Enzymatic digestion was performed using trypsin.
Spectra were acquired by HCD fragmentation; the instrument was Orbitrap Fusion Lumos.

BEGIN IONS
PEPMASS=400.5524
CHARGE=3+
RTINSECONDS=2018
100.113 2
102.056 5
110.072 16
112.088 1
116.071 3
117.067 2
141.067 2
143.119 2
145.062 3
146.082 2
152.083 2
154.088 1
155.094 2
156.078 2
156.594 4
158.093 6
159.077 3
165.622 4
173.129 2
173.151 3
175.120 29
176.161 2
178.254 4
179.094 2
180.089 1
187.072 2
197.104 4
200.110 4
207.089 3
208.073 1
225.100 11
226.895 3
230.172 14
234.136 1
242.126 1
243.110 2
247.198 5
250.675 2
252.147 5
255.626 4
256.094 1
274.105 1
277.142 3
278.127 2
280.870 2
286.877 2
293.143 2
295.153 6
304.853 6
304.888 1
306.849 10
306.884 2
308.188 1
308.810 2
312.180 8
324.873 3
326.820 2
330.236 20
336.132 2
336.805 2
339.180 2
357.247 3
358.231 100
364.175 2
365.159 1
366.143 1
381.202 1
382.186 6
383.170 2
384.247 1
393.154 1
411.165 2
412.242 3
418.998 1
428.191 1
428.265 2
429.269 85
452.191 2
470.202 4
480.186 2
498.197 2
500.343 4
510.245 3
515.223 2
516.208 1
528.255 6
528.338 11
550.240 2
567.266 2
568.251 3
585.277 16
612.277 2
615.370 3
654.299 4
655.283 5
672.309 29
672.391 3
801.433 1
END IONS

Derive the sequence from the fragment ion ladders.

The precursor sits at m/z 400.5524 with charge 3+, so the neutral mass is 1198.635 Da.

y fragments, read from the C-terminus, starting with one water and one proton (19.018):
y1 175.120: +156.102 = R
y2 312.180: +137.060 = H
y4 528.255: +216.075 = a gap, perhaps D + T, or E + S
y5 585.277: +57.022 = G
y6 672.309: +87.032 = S
Difference between MH+ and the last y ion: 527.33 = an unread stretch

b ladder from the N-terminus, baseline proton = 1.007:
b1 358.231: +357.224 = Q with the terminal +229.16
b2 429.269: +71.038 = A
b3 528.338: +99.069 = V
b4 615.370: +87.032 = S
b5 672.391: +57.021 = G
b6 801.433: +129.042 = E
Subtract the last b ion from the whole peptide (MH+, less water): 380.20 = an unread stretch

b 801.433 plus y 312.180 differs from the neutral mass plus two protons by 87.04 = S

The match is the peptide (tmt)-QAVSGESHR. Its calculated mass is 1198.626 Da.

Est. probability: 99%
Fragment annotation: 175.120: y(1); 312.180: y(2); 156.594: y(2)^2; 200.110: y(3)^2; 528.255: y(4); 585.277: y(5); 293.143: y(5)^2; 672.309: y(6); 358.231: b(1); 429.269: b(2); 528.338: b(3); 615.370: b(4); 672.391: b(5); 801.433: b(6); 158.093: y(1)-NH3; 295.153: y(2)-NH3; 381.202: y(3)-H2O; 382.186: y(3)-NH3; 510.245: y(4)-H2O; 255.626: y(4)-H2O^2; 567.266: y(5)-H2O; 568.251: y(5)-NH3; 654.299: y(6)-H2O; 655.283: y(6)-NH3; 412.242: b(2)-NH3; 330.236: a(1); 500.343: a(3); 117.067: SG-CO internal; 145.062: SG internal; 159.077: GE-CO internal; 187.072: GE internal; 197.104: SH-CO internal; 207.089: SH-H2O internal; 225.100: SH internal; 256.094: SGE-H2O internal; 274.105: SGE internal; 411.165: GESH internal; 102.056: imm E; 110.072: imm H; 112.088: imm R-NH3; 230.172: tag ion